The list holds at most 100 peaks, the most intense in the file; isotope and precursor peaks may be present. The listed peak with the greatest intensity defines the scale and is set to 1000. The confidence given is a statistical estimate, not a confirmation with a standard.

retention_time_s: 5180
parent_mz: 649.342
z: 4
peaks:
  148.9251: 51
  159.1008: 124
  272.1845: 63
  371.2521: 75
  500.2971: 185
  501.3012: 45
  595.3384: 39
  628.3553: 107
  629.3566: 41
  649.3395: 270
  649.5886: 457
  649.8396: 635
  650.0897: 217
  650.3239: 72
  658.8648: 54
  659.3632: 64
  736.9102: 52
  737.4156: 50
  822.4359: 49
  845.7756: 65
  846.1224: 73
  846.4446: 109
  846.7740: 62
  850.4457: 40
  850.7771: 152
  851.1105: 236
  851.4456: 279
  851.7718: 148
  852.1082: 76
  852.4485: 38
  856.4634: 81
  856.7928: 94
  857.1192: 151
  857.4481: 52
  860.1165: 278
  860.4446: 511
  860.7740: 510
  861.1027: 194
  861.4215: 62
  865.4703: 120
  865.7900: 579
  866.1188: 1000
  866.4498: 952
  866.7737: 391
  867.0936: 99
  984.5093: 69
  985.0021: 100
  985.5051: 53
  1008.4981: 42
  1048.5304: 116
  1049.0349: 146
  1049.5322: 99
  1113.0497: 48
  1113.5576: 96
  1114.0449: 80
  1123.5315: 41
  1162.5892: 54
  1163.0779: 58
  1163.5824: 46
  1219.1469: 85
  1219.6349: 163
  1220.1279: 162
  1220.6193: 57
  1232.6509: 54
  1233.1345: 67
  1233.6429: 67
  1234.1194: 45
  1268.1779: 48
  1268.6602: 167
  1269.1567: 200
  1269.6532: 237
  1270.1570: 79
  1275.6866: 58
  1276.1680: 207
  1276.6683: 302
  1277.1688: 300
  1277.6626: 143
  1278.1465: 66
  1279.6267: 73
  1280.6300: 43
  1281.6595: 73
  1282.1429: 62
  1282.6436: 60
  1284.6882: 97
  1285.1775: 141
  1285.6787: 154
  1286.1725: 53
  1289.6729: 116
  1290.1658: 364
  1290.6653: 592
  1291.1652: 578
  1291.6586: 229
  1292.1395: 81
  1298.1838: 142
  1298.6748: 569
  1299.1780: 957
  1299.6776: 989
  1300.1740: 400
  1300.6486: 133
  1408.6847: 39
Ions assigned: 159.1008 z1 +R, 272.1845 z2 +L, 371.2521 z3 +V, 500.2971 z4 +E, 628.3553 z5 +Q, 658.8648 z10++, 736.9102 z11++ +R, 1008.4981 c10, 1123.5315 c11 +D, 984.5093 c17++, 1048.5304 c18++ +Q, 1113.0497 c19++ +E, 1162.5892 c20++ +V, 1219.1469 c21++ +L, 501.3012 z4+H, 649.3395 prec++++, 629.3566 z5 iso1, 649.5886 prec++++ iso1, 649.8396 prec++++ iso2, 650.0897 prec++++ iso3, 659.3632 z10++ iso1, 737.4156 z11++ iso1, 985.0021 c17++ iso1, 985.5051 c17++ iso2, 1049.0349 c18++ iso1, 1049.5322 c18++ iso2, 1113.5576 c19++ iso1
Proposed peptides:
1. DLPDGPDAPIDRQQYLRQEVLR - 0.99
Modifications: none
Elemental formula: C112H180N34O37
Calculated monoisotopic mass: 2593.3249 Da
Cleavages seen: 8 of 21
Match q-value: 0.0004
Order not shown by the fragments: D1-I10, Q13-R17

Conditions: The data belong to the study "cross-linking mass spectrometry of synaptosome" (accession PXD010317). This one is from Mus musculus. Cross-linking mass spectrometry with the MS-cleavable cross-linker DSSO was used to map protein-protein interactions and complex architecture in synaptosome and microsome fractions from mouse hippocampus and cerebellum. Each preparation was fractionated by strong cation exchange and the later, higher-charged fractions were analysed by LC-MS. Sample details: run type: fraction series; strain: C57BL/6; material: cerebellum; extract: synaptosome fraction; treatment: DSSO cross-linking; fraction: SCX fraction 17. Peptides were produced with trypsin as the protease. Spectra from LTQ Orbitrap Elite, fragmentation method ETD.